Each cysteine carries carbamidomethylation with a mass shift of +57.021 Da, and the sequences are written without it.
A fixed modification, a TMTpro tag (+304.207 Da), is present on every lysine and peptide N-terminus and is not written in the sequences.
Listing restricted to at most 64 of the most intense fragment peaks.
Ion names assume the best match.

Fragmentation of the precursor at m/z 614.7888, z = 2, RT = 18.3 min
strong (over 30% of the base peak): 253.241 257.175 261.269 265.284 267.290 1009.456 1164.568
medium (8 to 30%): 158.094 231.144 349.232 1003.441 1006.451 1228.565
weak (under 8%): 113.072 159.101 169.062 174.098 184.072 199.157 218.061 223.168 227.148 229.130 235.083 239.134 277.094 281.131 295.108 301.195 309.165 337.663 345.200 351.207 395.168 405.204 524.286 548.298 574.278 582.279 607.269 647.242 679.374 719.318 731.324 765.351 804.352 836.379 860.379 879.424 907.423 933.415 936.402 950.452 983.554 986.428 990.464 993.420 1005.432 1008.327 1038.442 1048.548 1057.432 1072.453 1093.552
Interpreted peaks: 548.298 (b3 +EGG), 765.351 (b5 +CG), 836.379 (b6 +A), 907.423 (b7 +A), 158.094 (y1-NH3), 731.324 (y8-CH4SO), 990.464 (b8-CH4SO)
Peptide candidates: {"EGGCGAAM[Oxidation]R": 0.90}
Molecular formula: C41[13C]7H82N14[15N]2O17S2 | Monoisotopic mass: 1227.5661 Da | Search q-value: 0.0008 | Observed mass: 1227.563 Da | Order taken from the database: E1-G3, C4-G5, M8-R9

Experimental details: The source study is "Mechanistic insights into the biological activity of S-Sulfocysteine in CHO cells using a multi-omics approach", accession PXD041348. Origin (species): Cricetulus griseus. Sample details: run type: fraction series; strain: CHO-K1 GS; material: cells; extract: tryptic peptides, high pH reversed-phase fraction; fraction: fraction 1. The digestion used trypsin. The instrument was timsTOF Pro.